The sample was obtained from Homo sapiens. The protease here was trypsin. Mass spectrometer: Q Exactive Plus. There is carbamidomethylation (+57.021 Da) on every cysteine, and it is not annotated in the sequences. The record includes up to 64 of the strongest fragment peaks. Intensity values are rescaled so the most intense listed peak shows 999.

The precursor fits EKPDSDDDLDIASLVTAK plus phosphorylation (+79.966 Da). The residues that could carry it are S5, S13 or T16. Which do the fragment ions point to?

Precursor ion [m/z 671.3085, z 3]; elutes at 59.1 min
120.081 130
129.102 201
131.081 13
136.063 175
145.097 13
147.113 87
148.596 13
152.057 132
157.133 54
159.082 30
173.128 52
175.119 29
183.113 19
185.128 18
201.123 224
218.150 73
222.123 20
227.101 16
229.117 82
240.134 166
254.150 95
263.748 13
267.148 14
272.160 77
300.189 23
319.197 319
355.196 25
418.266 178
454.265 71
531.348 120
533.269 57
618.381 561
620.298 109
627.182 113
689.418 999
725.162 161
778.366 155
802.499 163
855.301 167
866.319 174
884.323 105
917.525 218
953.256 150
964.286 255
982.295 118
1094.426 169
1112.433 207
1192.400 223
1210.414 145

Looking at y_6 at 618.381, y_7 at 689.418 and y_9 at 917.525, the match is with S5, not with S13. Judged by y_3 at 319.197, y_6 at 618.381 and y_7 at 689.418, the fit is to S5 and not to T16. The modification sits at S5, so the peptide is EKPDS[+79.9663]DDDLDIASLVTAK.

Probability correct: 0.99
Peaks accounted for: y_7 at 689.418, y_6 at 618.381, y_3 at 319.197, b_8-H2O at 964.286, y_2-NH3 at 201.123, b_10-H2O at 1192.400, y_9 at 917.525, b_10-H3PO4 at 1112.433, y_1-H2O at 129.102, y_4 at 418.266, b_2-H2O at 240.134, y_8 at 802.499, internal-PDS[+79.9663]DDD at 725.162, b_10 at 1210.414, y_5 at 531.348, b_8 at 982.295, b_8-H3PO4 at 884.323, internal-IAS-H2O at 254.150, y_1 at 147.113, internal-DL at 229.117, internal-IAS at 272.160, y_2 at 218.150, internal-IA-CO at 157.133, b_3 at 355.196, internal-SLV at 300.189, internal-IA at 185.128, b_4-NH3 2+ at 227.101